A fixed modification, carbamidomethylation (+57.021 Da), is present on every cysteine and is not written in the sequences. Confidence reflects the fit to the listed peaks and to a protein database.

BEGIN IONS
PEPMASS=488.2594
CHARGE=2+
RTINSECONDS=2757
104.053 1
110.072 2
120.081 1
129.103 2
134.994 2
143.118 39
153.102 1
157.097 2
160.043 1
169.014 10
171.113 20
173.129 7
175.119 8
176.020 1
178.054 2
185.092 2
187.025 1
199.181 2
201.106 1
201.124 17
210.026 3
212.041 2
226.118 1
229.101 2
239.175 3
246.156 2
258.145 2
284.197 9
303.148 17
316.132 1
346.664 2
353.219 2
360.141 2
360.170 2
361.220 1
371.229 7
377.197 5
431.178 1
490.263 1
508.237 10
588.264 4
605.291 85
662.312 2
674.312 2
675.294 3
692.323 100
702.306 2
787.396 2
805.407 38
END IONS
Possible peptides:
1. GLISPMMAR: 99%
Chemical formula: C41H74N12O11S2 | Error: +0.1 ppm | Bond coverage: 7 of 8 | Protein match: Zinc finger protein castor homolog 1 (CASZ1, Q86V15) | Organism: Homo sapiens | Neutral mass: 974.504 Da | Order taken from the database: G1-L2
Fragment assignments: {"immonium M": 104.05, "a2": 143.12, "b2-H2O": 153.10, "int SP-CO": 157.10, "b2": 171.11, "int IS-CO": 173.13, "y1": 175.12, "int SP": 185.09, "int PM-CO": 201.11, "int IS": 201.12, "int PM": 229.10, "y2": 246.16, "b3": 284.20, "y5 2+": 303.15, "int SPM": 316.13, "y6 2+": 346.66, "b4-H2O": 353.22, "int PMM": 360.14, "y3-NH3": 360.17, "b4": 371.23, "y3": 377.20, "int PMMA": 431.18, "y4": 508.24, "y5-NH3": 588.26, "y5": 605.29, "y6-H2O": 674.31, "y6-NH3": 675.29, "y6": 692.32, "y7-H2O": 787.40, "y7": 805.41}

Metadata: The biological material was derived from Homo sapiens. Sample details: strain: U2OS; material: cells; method: Q Exactive HF. Cleaved with trypsin. Note that fragmentation was by HCD.